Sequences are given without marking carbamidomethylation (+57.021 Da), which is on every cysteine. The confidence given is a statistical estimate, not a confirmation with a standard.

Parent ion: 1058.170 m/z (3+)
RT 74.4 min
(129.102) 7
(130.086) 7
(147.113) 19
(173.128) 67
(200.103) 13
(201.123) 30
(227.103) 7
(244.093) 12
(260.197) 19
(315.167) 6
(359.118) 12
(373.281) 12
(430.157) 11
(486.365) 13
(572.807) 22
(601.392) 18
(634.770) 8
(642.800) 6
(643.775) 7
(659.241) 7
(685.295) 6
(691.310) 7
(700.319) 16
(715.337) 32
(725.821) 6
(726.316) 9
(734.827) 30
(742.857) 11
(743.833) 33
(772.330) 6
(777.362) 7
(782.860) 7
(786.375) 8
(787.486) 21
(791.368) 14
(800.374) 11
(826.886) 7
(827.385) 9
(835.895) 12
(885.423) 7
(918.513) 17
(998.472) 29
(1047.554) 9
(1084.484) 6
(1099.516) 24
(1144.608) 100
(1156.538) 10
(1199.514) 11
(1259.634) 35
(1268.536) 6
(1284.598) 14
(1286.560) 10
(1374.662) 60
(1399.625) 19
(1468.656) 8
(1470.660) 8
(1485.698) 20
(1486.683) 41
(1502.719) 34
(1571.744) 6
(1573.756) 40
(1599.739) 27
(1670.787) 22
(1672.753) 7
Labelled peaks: 147.11 = y1 +K, 260.20 = y2 +L, 373.28 = y3 +L, 486.37 = y4 +L, 601.39 = y5 +D, 918.51 = y7 +MW, 1047.55 = y8 +E, 1144.61 = y9 +P, 572.81 = y9++, 1259.63 = y10 +D, 1374.66 = y11 +D, 1502.72 = y12 +Q, 1573.76 = y13 +A, 201.12 = b2 +TV, 315.17 = b3 +N, 715.34 = b6 +EDR, 998.47 = b8 +PW, 1099.52 = b9 +T, 1156.54 = b10 +G, 1284.60 = b11 +Q, 642.80 = b11++, 1399.63 = b12 +D, 700.32 = b12++, 743.83 = b13++ +S, 1599.74 = b14 +L, 800.37 = b14++, 1670.79 = b15 +A, 835.90 = b15++, 1286.56 = b22++, 129.10 = y1-H2O, 130.09 = y1-NH3, 1485.70 = y12-NH3, 742.86 = y12-H2O++, 691.31 = b12-H2O++, 1468.66 = b13-H2O, 734.83 = b13-H2O++, 791.37 = b14-H2O++, 826.89 = b15-H2O++, 827.39 = b15-NH3++, 173.13 = a2, 1571.74 = a14, 200.10 = AQ internal, 227.10 = PE internal, 244.09 = NE internal, 359.12 = NED internal, 430.16 = AQDD internal, 685.30 = PWTGQD internal, 772.33 = PEMWDL internal
Hits:
* TVNEDRPWTGQDSLAQDDPEMWDLLLK [0.99]
Modified residues: none; Formula: C138H210N36O48S; Monoisotopic mass: 3171.4819 Da; Share of listed intensity explained: 85%; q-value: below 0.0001

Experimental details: Sample from Scophthalmus maximus. Sample details: material: liver lipid droplets; time: 48 hours post-injection; treatment: PBS injection (control). For digestion, trypsin was used. The spectra come from Q Exactive HF, and fragmentation was by HCD.